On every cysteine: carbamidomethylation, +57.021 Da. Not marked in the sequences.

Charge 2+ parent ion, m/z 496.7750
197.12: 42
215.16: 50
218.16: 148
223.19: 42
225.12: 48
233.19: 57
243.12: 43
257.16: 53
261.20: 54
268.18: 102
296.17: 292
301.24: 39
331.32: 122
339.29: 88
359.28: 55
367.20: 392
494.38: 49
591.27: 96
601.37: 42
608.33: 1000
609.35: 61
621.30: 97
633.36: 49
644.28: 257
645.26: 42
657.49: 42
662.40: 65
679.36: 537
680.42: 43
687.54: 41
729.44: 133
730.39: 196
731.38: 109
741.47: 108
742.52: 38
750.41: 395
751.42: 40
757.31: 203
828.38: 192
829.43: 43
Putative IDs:
#1 ELAANYLAK - very strong
Molecular formula: C45H73N11O14 | Calculated monoisotopic mass: 991.5338 Da | Precursor error: +1.6 ppm | Explained intensity: 72% | Cleavages seen: 6 of 8 | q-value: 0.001
What each peak is: 215.16 is a(2), 218.16 is y(2), 225.12 is b(2)-18, 243.12 is b(2), 296.17 is b(3)-18, 331.32 is y(3), 367.20 is b(4)-18, 494.38 is y(4), 591.27 is y(5)-17, 608.33 is y(5), 609.35 is y(5)+i, 644.28 is b(6)-18, 679.36 is y(6), 680.42 is y(6)+i, 750.41 is y(7), 751.42 is y(7)+i, 757.31 is b(7)-18, 828.38 is b(8)-18

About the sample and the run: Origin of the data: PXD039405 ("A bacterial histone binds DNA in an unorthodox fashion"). Enzymatic digestion was performed using trypsin. MS/MS fragmentation: CID. Fragment tolerance: 0.5 m/z.